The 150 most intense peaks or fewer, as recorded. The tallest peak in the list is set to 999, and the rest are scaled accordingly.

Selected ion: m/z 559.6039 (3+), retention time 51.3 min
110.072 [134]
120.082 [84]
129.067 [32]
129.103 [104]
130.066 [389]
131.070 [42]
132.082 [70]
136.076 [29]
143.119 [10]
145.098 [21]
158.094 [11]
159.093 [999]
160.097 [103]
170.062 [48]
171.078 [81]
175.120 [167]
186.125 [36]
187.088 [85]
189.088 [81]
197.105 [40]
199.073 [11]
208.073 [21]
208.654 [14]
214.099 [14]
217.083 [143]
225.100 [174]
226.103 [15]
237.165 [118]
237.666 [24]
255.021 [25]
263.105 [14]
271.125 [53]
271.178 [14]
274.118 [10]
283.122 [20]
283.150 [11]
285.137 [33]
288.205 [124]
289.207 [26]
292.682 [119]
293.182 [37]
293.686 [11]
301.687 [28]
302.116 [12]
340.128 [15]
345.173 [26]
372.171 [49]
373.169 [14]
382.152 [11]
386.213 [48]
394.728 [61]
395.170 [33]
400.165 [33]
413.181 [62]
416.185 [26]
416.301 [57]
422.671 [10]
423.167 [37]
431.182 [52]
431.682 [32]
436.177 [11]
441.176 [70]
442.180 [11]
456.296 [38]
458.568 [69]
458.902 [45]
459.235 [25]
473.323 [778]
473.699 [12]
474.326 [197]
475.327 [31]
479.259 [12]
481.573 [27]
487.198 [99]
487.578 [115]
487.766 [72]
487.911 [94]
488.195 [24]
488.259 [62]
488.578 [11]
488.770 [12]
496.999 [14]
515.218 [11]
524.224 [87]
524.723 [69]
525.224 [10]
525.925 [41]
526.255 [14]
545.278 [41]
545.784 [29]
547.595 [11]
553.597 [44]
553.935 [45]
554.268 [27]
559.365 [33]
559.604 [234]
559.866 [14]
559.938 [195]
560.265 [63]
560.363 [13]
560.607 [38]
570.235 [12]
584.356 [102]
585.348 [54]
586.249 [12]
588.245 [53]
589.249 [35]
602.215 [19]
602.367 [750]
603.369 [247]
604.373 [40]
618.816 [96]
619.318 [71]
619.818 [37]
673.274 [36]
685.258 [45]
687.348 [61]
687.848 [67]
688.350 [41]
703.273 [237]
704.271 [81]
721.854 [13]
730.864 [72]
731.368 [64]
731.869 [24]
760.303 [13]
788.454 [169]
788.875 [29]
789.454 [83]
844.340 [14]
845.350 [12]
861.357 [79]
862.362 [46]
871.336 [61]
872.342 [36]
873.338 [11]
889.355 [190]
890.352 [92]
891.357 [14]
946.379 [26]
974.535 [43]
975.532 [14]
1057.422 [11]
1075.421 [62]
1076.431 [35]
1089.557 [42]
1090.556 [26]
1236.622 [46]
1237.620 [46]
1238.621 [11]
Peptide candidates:
- TDSHFDWWEGKLR	0.99
Formula: C77H105N21O22
Calculated mass: 1675.7743 Da
Share of listed intensity explained: 80%
Bonds covered: 11 of 12
Protein match: SH3 domain-containing YSC84-like protein 1 (SH3YL1, Q96HL8)
Location: 316-328
Taxon: Homo sapiens
Precursor neutral mass: 1675.790 Da
Order not fixed by the main ion series: T1-D2
What each peak is:
m/z 159.09: Imm-W
m/z 473.32: y4
m/z 602.37: y5
m/z 603.37: y5+i
m/z 703.27: b6
m/z 559.60: parent³⁺
m/z 474.33: y4+i
m/z 559.94: parent³⁺+i
m/z 889.36: b7
m/z 225.10: internal SH
m/z 788.45: y6
m/z 175.12: y1
m/z 217.08: b2
m/z 110.07: Imm-H
m/z 288.21: y2
m/z 292.68: y5-H2O²⁺
m/z 237.17: y4²⁺
m/z 487.58: y11³⁺
m/z 160.10: Imm-W+i
m/z 584.36: y5-H2O
m/z 487.20: internal DSHF
m/z 618.82: y9²⁺
m/z 487.91: y11³⁺+i
m/z 890.35: b7+i
m/z 120.08: Imm-F
m/z 789.45: y6+i
m/z 189.09: a2
m/z 704.27: b6+i
m/z 861.36: a7
m/z 487.77: y7²⁺
m/z 730.86: y11²⁺
m/z 619.32: y9²⁺+i
m/z 441.18: b4
m/z 458.57: y10³⁺
m/z 687.85: y10²⁺+i
m/z 731.37: y11²⁺+i
m/z 413.18: a4
m/z 871.34: b7-H2O
m/z 687.35: y10²⁺
m/z 394.73: y6²⁺
m/z 416.30: y3
m/z 588.25: b5
m/z 372.17: internal SHF
m/z 386.21: y6-NH3²⁺
m/z 1236.62: y9
m/z 1237.62: y9+i
m/z 862.36: a7+i
m/z 553.94: parent-H2O³⁺+i
m/z 458.90: y10³⁺+i
m/z 685.26: b6-H2O
m/z 553.60: parent-H2O³⁺
m/z 974.54: y7
m/z 1089.56: y8
m/z 688.35: y10²⁺+2i
m/z 545.28: y8²⁺
m/z 604.37: y5+2i
m/z 197.11: internal SH-CO
m/z 456.30: y4-NH3
m/z 423.17: b4-H2O
m/z 293.18: y5-H2O²⁺+i
m/z 619.82: y9²⁺+2i
m/z 872.34: b7-H2O+i
m/z 186.13: internal GK
m/z 589.25: b5+i
m/z 400.17: internal HFD
m/z 285.14: internal HF
m/z 475.33: y4+2i
m/z 545.78: y8²⁺+i
m/z 301.69: y5²⁺
m/z 554.27: parent-H2O³⁺+2i
m/z 1090.56: y8+i
m/z 289.21: y2+i
m/z 345.17: internal WW-CO
m/z 459.24: y10³⁺+2i
m/z 488.20: internal DWW
m/z 731.87: y11²⁺+2i
m/z 237.67: y4²⁺+i
m/z 226.10: internal SH+i
m/z 340.13: internal DSH
m/z 373.17: internal WW
m/z 271.18: y2-NH3
m/z 975.53: y7+i
m/z 891.36: b7+2i
m/z 263.11: internal FD
m/z 208.65: y3²⁺
m/z 721.85: y11-H2O²⁺
m/z 302.12: internal DW
m/z 570.24: b5-H2O
m/z 586.25: internal HFDW
m/z 479.26: y7-NH3²⁺
m/z 158.09: y1-NH3
m/z 436.18: b7-H2O²⁺
m/z 873.34: b7-H2O+2i
m/z 442.18: b4+i
m/z 1057.42: b8-H2O
m/z 293.69: y5-H2O²⁺+2i
m/z 199.07: b2-H2O
m/z 1238.62: y9+2i
m/z 274.12: internal DW-CO

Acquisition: organism=Homo sapiens. Proteolysis: trypsin. Fragment ions were generated by HCD.